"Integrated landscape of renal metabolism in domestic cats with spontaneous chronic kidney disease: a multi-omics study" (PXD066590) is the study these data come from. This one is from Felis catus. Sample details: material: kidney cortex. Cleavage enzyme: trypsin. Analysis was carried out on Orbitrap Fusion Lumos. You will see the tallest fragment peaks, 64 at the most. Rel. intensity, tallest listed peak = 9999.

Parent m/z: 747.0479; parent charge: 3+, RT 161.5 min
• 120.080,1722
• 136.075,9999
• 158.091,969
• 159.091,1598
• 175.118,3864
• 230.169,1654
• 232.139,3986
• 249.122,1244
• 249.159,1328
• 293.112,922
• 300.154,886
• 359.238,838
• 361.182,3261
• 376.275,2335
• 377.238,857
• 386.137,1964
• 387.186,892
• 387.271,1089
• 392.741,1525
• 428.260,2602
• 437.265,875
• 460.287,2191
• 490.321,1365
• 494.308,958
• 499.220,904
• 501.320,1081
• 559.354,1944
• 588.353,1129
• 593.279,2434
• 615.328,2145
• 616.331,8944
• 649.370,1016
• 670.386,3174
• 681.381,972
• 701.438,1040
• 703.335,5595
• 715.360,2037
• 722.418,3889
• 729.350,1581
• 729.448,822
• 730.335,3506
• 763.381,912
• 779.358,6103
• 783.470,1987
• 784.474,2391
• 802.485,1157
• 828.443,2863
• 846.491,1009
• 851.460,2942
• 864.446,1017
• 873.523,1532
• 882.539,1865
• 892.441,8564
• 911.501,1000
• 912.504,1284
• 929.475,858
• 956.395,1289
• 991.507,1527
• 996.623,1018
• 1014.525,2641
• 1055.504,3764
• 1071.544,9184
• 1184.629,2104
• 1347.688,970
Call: (tmt)-M(ox)DTWLYLGYEYVTALR
Confidence in the match: confident
Theoretical neutral mass: 2238.1234 Da | Error: -0.7 ppm | Explained intensity: 50% | Source protein: Serotransferrin (TF, A0ABI7XZV6) | Residues: 333-348 | Organism: Felis catus
Annotated peaks: {"y1 +R": 175.118, "y3 +AL": 359.238, "y4 +T": 460.287, "y5 +V": 559.354, "y6 +Y": 722.418, "y7 +E": 851.460, "y8 +Y": 1014.525, "y9 +G": 1071.544, "y10 +L": 1184.629, "y11 +Y": 1347.688, "b3 +(tmt)-M(ox)DT": 593.279, "b4 +W": 779.358, "b5 +L": 892.441, "b6 +Y": 1055.504, "y1-NH3": 158.091, "b4-CH4SO": 715.360, "b5-CH4SO": 828.443, "b6-CH4SO": 991.507, "a5": 864.446, "int YE": 293.112, "imm. Y": 136.075, "imm. W": 159.091, "whole tag": 230.169}